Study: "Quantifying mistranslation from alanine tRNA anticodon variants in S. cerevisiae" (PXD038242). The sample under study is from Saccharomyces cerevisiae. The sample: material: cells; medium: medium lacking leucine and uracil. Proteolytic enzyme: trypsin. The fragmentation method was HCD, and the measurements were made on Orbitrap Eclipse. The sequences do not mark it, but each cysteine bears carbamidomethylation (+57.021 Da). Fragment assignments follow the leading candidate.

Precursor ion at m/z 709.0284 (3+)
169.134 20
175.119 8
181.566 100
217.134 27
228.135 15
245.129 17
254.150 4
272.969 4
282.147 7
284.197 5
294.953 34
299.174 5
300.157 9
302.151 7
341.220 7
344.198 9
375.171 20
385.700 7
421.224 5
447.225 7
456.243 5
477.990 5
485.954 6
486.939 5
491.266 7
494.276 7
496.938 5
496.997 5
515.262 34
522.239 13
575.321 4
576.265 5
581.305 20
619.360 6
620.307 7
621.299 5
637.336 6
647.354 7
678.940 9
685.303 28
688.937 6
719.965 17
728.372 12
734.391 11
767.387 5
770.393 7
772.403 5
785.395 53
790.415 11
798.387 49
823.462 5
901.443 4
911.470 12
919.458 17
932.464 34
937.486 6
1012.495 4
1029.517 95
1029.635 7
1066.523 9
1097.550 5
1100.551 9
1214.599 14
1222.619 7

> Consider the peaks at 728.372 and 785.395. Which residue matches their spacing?
The separation is 57.023, consistent with glycine (G) at residue mass 57.021.

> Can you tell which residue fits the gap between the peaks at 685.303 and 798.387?
Observed 113.084, residue mass 113.084, matched to leucine or isoleucine (L/I).

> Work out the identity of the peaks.
y1 +R (175.119), y4 +TAF (494.276), y5 +S (581.305), y6 +F (728.372), y7 +G (785.395), y8 +F (932.464), y9 +P (1029.517), y9 2+ (515.262), y10 +A (1100.551), y11 +N (1214.599), b3 +M(+15.99)GK(+42.01) (375.171), b4 +F (522.239), b5 +Y (685.303), b6 +I (798.387), b7 +I (911.470), b7 2+ (456.243), y7-H2O (767.387), y9-NH3 (1012.495), b6-CH4SO (734.391), a6 (770.393), internal PF-CO (217.134), internal GK(+42.01) (228.135), internal PF (245.129), internal INA (299.174), internal PFG (302.151), internal IIN (341.220)

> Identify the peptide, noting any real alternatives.
M(+15.99)GK(+42.01)FYIINAPFGFSTAFR
Certainty: very likely, 90%
Close rivals: (+42.01)-M(+15.99)GKFYIINAPFGFSTAFR (long shot, 5%)
The fragments leave the site open.